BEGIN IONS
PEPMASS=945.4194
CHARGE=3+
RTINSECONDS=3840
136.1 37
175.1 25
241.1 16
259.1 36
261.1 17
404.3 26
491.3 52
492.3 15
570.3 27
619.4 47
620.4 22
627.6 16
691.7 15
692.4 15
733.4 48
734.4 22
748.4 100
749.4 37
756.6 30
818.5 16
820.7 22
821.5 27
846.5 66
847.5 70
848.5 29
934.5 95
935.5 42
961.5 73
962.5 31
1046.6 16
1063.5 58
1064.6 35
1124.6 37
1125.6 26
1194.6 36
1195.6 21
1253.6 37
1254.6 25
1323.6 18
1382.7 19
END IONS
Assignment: RGGGELYIDYEEEEMESVEQSTQR
Estimated confidence: confident, 99%
Not ruled out: n/a
Formula: C117H180N32O48S; Precursor error: +0.5 ppm; Matched intensity: 92%; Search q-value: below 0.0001; From protein: KN motif and ankyrin repeat domains 1 (Kank1, E9Q238); Position in protein: 340-363
Labelled peaks: 748.4: y6+ | 934.5: y8+ | 961.5: b9+ | 847.5: y7+ | 846.5: b8+ | 1063.5: y9+ | 491.3: y4+ | 733.4: b7+ | 619.4: y5+ | 935.5: y8+ isotope | 1253.6: b11+ | 749.4: y6+ isotope | 1124.6: b10+ | 136.1: immonium Y | 1194.6: y10+ | 1064.6: y9+ isotope | 962.5: b9+ isotope | 756.6: b13++ | 848.5: y7+ isotope | 570.3: b6+ | 1125.6: b10+ isotope | 404.3: y3+ | 1254.6: b11+ isotope | 175.1: y1+ | 734.4: b7+ isotope | 620.4: y5+ isotope | 820.7: b14++ | 1195.6: y10+ isotope | 1382.7: b12+ | 1323.6: y11+ | 627.6: b11++ | 1046.6: y9-NH3+ | 818.5: a8+ | 691.7: b12++ | 492.3: y4+ isotope

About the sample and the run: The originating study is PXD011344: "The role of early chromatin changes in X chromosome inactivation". Sample source (organism): Mus musculus. Conditions of this sample: strain: TX1072 female embryonic stem cell line or derived clone; material: embryonic stem cell nuclear extract; extract: anti-FLAG immunoprecipitation, on-bead digest. Protease: trypsin. MS/MS on Orbitrap Fusion, fragmentation by HCD. MS2 resolution: low (0.5 m/z tolerance).